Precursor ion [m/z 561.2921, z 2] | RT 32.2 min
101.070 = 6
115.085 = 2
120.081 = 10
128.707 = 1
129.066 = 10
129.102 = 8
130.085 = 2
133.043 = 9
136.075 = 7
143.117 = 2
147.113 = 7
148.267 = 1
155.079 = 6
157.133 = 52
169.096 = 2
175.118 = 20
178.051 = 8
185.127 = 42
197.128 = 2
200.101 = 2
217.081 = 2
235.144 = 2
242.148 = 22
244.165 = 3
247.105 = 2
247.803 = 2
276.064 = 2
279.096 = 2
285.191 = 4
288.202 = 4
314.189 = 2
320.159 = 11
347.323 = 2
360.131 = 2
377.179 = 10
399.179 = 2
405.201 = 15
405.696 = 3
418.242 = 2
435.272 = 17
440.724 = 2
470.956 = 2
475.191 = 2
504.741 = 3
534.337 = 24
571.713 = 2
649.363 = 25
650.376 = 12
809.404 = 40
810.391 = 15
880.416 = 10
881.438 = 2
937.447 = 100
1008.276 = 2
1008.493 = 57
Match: IAGAC(cam)DVFIR
Confidence: 99%
Close rivals: none in contention
PTMs: carbamidomethylation on C5
Molecular formula: C49H80N14O14S
Calculated mass: 1120.5699 Da
Error: -0.2 ppm
Share of listed intensity explained: 77%
Bond coverage: 9 of 9
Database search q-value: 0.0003
Protein match: Maltose-6'-phosphate glucosidase (glvA, P54716)
Position in protein: 50-59
Species: Bacillus subtilis
Stretches of unproven order: none
Fragment assignments: 101.070: internal AG-CO | 120.081: immonium F | 129.066: internal AG | 133.043: immonium C(cam) | 157.133: a2 | 175.118: y1 | 185.127: b2 | 200.101: internal AGA | 242.148: b3 | 276.064: internal C(cam)D | 288.202: y2 | 360.131: internal AGAC(cam) | 405.201: y6++ | 418.242: y3-NH3 | 435.272: y3 | 440.724: y7++ | 504.741: y9++ | 534.337: y4 | 649.363: y5 | 809.404: y6 | 937.447: y8 | 1008.493: y9

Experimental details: Sample origin: Bacillus subtilis. The study compares the proteome of Bacillus subtilis grown in two biofilm modes, pellicle biofilm and swarming, and the bacterial response to cerium oxide and SiO2 nanoparticles at high and low concentrations in each mode. Shotgun proteomics was used to find differences linked to growth mode, such as sporulation, and to nanoparticle exposure, such as iron homeostasis. Conditions of this sample: strain: NCIB3610. Proteins were cut into peptides with trypsin. Instrument for these spectra: Q Exactive.